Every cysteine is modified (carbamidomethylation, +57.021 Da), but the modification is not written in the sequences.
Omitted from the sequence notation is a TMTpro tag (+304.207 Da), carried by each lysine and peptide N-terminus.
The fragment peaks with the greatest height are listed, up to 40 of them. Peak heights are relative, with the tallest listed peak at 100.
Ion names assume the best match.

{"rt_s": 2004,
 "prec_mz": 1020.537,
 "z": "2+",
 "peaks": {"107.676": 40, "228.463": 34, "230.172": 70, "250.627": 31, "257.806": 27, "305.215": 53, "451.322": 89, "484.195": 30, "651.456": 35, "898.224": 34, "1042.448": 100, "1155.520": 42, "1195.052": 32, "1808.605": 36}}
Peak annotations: 1042.448 -> b7, 451.322 -> y1, 305.215 -> intact tag, 1155.520 -> b8
First choice: SSSSCNDLYATVK 0.90
PTMs: only the fixed ones
Chemical formula: C74[13C]14H144N18[15N]4O30S
Calculated mass: 2039.0491 Da
Cleavages seen: 3 of 12
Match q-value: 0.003
Protein match: Phosphoprotein associated with glycosphingolipid-enriched microdomains 1 (Pag1, Q3U1F9)
Species: Mus musculus
Observed mass: 2039.059 Da
Residues the ladder does not order: S1-D7, Y9-V12

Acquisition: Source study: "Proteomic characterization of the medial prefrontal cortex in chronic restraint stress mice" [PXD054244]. Organism of origin: Mus musculus. Sample details: material: medial prefrontal cortex. The sample was digested using trypsin. Acquisition instrument: Orbitrap Fusion Lumos.